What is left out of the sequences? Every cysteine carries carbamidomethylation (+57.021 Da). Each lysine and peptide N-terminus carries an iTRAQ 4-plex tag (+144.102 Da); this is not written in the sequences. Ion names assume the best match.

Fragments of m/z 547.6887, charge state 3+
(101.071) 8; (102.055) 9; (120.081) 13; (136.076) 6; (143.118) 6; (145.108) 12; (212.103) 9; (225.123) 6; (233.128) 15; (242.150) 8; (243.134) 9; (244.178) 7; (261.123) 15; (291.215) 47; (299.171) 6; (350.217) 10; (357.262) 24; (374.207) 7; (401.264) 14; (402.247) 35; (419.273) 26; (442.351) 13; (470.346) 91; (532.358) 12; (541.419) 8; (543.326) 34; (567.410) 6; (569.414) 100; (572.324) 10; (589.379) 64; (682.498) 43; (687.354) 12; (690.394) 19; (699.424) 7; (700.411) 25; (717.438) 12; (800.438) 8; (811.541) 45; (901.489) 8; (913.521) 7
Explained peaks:
  101.071 Imm-Q
  102.055 Imm-E
  145.108 whole tag
  225.123 internal LE-H2O
  242.150 internal LQ
  243.134 internal LE
  244.178 b1
  291.215 y1
  299.171 internal LQG
  357.262 b2
  401.264 y2-H2O
  402.247 y2-NH3
  419.273 y2
  442.351 a3
  470.346 b3
  532.358 y3
  541.419 a4
  569.414 b4
  589.379 y4
  682.498 b5
  700.411 y5-NH3
  717.438 y5
  811.541 b6
Putative peptide: VLLVLELQGLQK [99%]
Chemical formula: C71[13C]6H137N17[15N]2O19
Calculated monoisotopic mass: 1640.0480 Da
Precursor error: -2.3 ppm
Explained intensity: 77%
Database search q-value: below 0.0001
From protein: Neutral alpha-glucosidase AB (Ganab, Q8BHN3)
Species: Mus musculus
Order not fixed by the main ion series: none

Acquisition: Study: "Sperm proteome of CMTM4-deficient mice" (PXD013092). Sample: Mus musculus. Experimental condition: material: sperm; itraq mix: Cmtm4 knockout and wild type. Enzymatic digestion was performed using trypsin. MS/MS acquired on Q Exactive.